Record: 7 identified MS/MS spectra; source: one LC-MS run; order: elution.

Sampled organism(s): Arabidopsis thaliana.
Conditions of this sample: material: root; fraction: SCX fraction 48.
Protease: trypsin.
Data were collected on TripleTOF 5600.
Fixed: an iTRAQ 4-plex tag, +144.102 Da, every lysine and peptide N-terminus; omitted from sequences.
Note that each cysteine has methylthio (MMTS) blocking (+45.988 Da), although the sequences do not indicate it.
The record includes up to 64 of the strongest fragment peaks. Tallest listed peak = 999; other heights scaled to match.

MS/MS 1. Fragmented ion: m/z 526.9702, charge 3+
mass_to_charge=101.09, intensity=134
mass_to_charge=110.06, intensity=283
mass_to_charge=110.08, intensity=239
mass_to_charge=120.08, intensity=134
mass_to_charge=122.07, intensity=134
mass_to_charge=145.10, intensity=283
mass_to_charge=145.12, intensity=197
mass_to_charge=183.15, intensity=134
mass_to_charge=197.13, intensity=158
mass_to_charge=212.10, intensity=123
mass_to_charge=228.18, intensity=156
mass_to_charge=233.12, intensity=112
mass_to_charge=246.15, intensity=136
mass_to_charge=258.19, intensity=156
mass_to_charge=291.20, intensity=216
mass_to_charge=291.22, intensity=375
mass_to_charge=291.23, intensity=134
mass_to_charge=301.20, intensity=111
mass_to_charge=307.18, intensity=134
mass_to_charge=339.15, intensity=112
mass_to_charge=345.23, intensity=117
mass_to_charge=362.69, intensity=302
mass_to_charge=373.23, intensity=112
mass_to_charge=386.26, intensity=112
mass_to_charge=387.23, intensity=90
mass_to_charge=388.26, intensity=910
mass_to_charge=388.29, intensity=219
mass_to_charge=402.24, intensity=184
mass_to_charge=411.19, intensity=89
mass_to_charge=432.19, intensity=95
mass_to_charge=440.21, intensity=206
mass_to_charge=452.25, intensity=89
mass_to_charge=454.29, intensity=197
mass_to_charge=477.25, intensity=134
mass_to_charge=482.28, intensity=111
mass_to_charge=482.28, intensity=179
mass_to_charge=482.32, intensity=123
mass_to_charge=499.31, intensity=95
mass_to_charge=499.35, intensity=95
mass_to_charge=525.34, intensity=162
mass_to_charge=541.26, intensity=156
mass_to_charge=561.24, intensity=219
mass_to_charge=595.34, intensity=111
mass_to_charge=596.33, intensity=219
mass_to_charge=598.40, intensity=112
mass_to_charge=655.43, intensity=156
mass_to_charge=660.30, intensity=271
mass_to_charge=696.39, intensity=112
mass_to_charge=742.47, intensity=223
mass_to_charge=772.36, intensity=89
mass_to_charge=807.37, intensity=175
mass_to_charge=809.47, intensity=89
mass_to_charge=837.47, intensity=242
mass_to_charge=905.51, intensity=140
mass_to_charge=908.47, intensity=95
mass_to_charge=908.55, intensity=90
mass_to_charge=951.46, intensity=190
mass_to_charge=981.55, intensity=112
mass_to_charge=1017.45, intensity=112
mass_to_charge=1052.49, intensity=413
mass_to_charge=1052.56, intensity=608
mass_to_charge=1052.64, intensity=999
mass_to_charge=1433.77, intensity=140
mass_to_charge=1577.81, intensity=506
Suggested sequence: LSHNQLSGPIPK (90%)
Formula: C65[13C]6H119N19[15N]2O19
Error: -15.5 ppm
Cleavages seen: 7 of 11
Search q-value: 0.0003
Fragment annotation:
mz,ion
388.26,y2
598.40,y4
655.43,y5
482.28,b3
596.33,b4
362.69,b5^2
837.47,b6
454.29,a3

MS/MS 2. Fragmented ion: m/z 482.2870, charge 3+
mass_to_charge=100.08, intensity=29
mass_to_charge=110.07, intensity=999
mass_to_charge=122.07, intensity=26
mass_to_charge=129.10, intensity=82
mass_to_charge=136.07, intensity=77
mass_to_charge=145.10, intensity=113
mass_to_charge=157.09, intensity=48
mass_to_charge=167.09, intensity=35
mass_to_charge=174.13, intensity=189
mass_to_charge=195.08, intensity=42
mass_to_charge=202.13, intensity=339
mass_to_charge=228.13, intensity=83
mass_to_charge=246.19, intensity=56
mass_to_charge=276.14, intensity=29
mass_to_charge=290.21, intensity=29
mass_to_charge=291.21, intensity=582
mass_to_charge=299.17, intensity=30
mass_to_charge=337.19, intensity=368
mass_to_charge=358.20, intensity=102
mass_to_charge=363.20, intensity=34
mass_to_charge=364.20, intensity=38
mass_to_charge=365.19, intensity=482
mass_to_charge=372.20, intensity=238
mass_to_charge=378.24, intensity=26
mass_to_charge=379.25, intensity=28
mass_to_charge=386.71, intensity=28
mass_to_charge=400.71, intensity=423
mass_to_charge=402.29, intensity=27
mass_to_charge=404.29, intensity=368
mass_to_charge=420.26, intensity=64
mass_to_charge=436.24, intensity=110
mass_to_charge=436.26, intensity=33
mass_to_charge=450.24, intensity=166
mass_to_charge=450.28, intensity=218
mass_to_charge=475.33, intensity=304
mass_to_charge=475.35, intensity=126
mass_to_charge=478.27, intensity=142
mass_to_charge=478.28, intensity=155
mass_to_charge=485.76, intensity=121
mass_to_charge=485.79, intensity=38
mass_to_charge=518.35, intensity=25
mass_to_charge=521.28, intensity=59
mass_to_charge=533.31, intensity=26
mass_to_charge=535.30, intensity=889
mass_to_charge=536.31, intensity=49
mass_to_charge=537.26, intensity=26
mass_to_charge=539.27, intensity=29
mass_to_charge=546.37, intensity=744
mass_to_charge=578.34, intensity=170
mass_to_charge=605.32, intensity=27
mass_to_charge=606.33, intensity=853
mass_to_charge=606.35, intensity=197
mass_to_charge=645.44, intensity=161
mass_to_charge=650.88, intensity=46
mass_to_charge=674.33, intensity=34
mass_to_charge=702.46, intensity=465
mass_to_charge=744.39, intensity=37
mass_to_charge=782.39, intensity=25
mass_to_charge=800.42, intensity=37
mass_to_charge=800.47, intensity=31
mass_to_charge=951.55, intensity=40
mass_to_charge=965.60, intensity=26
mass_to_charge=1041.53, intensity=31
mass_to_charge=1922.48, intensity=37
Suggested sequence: GYIGAHGVAALK (99%)
Formula: C61[13C]6H109N17[15N]2O16
Error: -3.5 ppm
Cleavages seen: 11 of 11
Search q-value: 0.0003
Source protein: Choline/ethanolaminephosphotransferase 2 (AAPT2, O82568)
Location: 2-13
Species: Arabidopsis thaliana
Fragment annotation:
mz,ion
291.21,y1
404.29,y2
475.33,y3
546.37,y4
645.44,y5
702.46,y6
420.26,y7^2
202.13,b1
365.19,b2
478.28,b3
535.30,b4
606.33,b5
372.20,b6^2
800.42,b7
400.71,b7^2
450.24,b8^2
485.76,b9^2
1041.53,b10
521.28,b10^2
363.20,b6-H2O^2
782.39,b7-H2O
337.19,a2
450.28,a3
578.34,a5
299.17,int(GVAA)

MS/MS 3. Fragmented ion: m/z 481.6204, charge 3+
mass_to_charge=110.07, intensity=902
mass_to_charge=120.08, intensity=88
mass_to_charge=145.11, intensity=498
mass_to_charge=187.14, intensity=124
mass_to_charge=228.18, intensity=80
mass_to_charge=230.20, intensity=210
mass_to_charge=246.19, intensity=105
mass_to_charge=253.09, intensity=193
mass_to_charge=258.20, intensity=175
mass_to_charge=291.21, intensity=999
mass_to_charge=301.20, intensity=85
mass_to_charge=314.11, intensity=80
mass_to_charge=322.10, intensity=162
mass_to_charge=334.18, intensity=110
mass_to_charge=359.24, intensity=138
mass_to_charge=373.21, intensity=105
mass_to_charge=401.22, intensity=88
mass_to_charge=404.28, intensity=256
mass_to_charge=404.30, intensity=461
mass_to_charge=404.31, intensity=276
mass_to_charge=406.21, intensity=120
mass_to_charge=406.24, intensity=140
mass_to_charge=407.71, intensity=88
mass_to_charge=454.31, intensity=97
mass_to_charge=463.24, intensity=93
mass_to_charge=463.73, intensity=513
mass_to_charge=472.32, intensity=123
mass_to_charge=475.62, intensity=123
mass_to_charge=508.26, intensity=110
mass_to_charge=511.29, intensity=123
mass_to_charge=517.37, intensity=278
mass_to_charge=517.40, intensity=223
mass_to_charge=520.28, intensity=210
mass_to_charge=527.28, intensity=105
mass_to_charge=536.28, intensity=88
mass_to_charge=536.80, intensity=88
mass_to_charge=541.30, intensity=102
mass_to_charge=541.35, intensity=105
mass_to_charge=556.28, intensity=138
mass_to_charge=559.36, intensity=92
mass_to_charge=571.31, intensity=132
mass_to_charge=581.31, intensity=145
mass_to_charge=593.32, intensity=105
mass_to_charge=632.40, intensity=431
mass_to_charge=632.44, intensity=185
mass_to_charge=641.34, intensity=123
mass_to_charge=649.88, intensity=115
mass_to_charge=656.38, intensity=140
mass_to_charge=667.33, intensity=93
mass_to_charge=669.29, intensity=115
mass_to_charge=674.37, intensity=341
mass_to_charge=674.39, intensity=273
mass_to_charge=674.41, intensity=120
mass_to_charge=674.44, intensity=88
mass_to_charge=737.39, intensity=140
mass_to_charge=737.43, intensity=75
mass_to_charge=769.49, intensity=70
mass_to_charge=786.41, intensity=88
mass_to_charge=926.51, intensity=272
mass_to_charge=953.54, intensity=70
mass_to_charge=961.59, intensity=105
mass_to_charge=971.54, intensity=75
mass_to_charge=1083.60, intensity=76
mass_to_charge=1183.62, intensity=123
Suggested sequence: LTISDHDLLK (99%)
Formula: C59[13C]6H111N15[15N]2O19
Error: +0.7 ppm
Cleavages seen: 8 of 9
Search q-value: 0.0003
Fragment annotation:
mz,ion
291.21,y1
404.30,y2
517.37,y3
632.40,y4
971.54,y7
359.24,b2
472.32,b3
559.36,b4
674.39,b5
406.21,b6^2
463.73,b7^2
520.28,b8^2
454.31,b3-H2O
541.35,b4-H2O
656.38,b5-H2O
511.29,b8-H2O^2
230.20,a1
475.62,precursor-H2O^3

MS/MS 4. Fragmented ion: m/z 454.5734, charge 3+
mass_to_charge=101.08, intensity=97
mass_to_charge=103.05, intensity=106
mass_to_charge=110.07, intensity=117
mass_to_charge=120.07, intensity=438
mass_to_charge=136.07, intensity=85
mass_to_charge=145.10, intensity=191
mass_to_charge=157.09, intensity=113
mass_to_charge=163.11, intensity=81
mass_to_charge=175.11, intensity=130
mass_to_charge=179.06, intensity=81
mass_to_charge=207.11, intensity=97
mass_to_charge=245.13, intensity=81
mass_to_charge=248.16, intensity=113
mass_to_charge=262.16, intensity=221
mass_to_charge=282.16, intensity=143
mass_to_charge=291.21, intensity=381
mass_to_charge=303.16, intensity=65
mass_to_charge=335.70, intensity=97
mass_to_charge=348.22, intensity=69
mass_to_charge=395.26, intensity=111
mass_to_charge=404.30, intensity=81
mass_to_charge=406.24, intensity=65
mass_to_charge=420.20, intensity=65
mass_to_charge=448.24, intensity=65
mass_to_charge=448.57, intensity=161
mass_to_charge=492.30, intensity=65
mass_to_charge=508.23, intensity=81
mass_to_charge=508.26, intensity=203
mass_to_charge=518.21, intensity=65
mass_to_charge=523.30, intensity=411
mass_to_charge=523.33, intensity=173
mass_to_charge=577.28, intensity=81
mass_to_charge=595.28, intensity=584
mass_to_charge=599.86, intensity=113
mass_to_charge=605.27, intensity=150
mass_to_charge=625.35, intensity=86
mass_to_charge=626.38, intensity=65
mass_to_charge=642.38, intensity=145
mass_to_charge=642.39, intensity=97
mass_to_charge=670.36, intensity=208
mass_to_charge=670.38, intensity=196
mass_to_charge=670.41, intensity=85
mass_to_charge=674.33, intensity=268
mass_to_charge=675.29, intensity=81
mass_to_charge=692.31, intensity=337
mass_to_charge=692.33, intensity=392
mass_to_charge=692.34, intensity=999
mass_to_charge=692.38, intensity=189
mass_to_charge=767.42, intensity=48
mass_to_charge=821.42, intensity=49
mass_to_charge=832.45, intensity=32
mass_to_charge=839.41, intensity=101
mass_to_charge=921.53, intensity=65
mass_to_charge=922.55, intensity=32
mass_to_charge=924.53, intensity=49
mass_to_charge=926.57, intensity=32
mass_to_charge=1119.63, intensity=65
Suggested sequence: HLQFPSFADR (98%)
Formula: C60[13C]3H92N17[15N]O16
Error: -1.9 ppm
Cleavages seen: 5 of 9
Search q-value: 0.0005
Fragment annotation:
mz,ion
508.26,y4
595.28,y5
692.33,y6
839.41,y7
420.20,y7^2
395.26,b2
523.30,b3
262.16,b3^2
670.38,b4
335.70,b4^2
767.42,b5
577.28,y5-H2O
674.33,y6-H2O
642.39,a4
448.57,precursor-H2O^3
110.07,imm. H

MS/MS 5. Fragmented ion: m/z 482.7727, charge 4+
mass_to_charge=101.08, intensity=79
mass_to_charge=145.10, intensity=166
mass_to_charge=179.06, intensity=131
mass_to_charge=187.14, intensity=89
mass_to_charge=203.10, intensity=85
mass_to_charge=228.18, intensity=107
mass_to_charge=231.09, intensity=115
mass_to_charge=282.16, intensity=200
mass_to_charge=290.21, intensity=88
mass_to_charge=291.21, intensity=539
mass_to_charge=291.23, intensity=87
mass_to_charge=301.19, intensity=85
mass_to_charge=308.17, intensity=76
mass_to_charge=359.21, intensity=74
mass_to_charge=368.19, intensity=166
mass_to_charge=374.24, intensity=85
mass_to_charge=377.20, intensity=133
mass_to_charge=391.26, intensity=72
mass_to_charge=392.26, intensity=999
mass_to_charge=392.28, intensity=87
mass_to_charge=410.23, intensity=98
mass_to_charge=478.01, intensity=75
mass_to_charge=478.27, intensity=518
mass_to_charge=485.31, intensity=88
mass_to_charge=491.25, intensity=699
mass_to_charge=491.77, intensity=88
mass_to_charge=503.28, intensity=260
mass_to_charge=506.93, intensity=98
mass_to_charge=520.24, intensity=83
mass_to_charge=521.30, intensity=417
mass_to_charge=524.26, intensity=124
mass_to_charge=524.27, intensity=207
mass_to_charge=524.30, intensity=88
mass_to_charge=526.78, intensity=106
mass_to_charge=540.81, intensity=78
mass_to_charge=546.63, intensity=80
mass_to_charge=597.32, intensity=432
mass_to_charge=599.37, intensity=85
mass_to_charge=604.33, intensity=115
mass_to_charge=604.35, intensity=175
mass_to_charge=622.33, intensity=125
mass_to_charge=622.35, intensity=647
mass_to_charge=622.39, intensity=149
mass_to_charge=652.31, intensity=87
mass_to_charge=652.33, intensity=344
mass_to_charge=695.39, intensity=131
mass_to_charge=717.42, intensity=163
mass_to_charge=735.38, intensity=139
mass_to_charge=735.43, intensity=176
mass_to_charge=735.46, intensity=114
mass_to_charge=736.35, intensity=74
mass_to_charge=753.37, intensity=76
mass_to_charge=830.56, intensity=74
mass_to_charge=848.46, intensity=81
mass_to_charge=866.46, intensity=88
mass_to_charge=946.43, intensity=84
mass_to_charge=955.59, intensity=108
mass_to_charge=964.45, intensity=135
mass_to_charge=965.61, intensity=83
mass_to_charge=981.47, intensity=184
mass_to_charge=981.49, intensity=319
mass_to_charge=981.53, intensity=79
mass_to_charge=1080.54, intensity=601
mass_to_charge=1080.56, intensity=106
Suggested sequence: HQNQTLDVILTETK (99%)
Formula: C78[13C]6H142N22[15N]2O27
Error: -0.1 ppm
Cleavages seen: 12 of 13
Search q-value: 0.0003
Fragment annotation:
mz,ion
291.21,y1
392.26,y2
521.30,y3
622.35,y4
735.43,y5
410.23,b2
524.27,b3
652.33,b4
753.37,b5
377.20,b5^2
866.46,b6
981.49,b7
491.25,b7^2
1080.56,b8
597.32,b9^2
604.33,y4-H2O
717.42,y5-H2O
359.21,y5-H2O^2
736.35,b5-NH3
368.19,b5-H2O^2
848.46,b6-H2O
964.45,b7-NH3
695.39,b11-H2O^2
478.27,precursor-H2O^4

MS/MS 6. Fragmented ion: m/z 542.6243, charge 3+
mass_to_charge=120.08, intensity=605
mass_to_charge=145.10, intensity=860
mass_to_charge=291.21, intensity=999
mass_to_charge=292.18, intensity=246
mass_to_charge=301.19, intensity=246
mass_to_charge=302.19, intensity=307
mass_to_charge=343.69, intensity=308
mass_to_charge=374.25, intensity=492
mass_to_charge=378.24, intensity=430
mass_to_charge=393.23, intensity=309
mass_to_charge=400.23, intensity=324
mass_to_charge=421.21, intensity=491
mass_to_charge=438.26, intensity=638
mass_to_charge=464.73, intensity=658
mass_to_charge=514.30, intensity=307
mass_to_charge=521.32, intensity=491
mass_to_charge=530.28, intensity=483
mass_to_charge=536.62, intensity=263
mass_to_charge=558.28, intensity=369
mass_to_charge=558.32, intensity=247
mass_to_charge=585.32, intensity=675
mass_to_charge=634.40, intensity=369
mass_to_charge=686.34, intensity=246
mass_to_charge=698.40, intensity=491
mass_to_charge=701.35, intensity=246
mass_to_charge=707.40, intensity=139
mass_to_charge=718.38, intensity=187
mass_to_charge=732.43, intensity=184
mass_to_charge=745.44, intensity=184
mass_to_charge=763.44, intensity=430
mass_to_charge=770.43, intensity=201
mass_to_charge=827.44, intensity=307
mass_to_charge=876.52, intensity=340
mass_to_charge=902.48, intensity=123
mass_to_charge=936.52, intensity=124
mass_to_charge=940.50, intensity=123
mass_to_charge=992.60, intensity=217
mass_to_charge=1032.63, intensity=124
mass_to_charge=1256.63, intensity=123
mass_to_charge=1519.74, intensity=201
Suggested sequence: FEHQLELFM[Oxidation]K (99%)
Formula: C70[13C]6H116N16[15N]2O19S
Error: -1.0 ppm
Cleavages seen: 7 of 9
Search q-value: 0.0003
Fragment annotation:
mz,ion
291.21,y1
698.40,y4
827.44,y5
292.18,b1
421.21,b2
558.28,b3
686.34,b4
464.73,b6^2
521.32,y3-CH4SO
634.40,y4-CH4SO
876.52,y6-CH4SO
393.23,a2
536.62,precursor-H2O^3
120.08,imm. F

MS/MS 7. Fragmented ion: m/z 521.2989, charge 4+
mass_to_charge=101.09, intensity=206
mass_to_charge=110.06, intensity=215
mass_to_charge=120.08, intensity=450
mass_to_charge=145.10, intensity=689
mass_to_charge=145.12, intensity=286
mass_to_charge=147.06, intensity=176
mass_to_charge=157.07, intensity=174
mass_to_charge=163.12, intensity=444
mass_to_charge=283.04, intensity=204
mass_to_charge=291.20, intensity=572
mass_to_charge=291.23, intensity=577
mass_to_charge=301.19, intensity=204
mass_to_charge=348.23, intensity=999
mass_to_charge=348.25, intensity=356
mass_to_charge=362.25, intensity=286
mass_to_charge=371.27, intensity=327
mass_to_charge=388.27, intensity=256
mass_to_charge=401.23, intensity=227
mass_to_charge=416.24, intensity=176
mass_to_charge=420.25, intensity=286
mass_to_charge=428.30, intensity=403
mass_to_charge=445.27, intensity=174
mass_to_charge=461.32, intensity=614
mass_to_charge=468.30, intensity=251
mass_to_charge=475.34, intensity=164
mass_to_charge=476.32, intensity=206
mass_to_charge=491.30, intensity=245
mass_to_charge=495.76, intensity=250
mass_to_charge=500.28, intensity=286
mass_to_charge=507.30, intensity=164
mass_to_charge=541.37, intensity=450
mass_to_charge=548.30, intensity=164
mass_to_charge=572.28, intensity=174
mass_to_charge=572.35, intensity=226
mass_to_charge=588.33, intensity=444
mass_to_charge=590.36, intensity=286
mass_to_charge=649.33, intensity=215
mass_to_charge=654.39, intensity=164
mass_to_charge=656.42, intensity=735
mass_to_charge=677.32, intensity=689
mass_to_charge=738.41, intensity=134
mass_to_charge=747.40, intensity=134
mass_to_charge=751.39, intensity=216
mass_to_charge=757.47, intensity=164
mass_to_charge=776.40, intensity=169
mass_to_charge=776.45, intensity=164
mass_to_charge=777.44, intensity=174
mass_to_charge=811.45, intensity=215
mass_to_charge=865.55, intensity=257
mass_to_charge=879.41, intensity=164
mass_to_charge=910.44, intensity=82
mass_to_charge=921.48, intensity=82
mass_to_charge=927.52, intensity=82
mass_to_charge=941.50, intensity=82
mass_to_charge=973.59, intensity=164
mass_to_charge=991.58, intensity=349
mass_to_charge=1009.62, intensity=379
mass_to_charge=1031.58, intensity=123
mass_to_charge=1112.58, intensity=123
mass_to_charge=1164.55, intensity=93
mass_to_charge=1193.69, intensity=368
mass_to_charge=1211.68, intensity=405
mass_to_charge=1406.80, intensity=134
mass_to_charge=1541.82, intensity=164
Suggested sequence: IIGIDTNSDKFELGK (99%)
Formula: C85[13C]9H156N21[15N]3O28
Error: -3.3 ppm
Cleavages seen: 9 of 14
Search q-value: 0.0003
Fragment annotation:
mz,ion
348.23,y2
461.32,y3
590.36,y4
1009.62,y6
1211.68,y8
1541.82,y11
371.27,b2
428.30,b3
541.37,b4
656.42,b5
811.45,b12^2
572.35,y4-H2O
1193.69,y8-H2O
941.50,b8-NH3
738.41,b11-NH3^2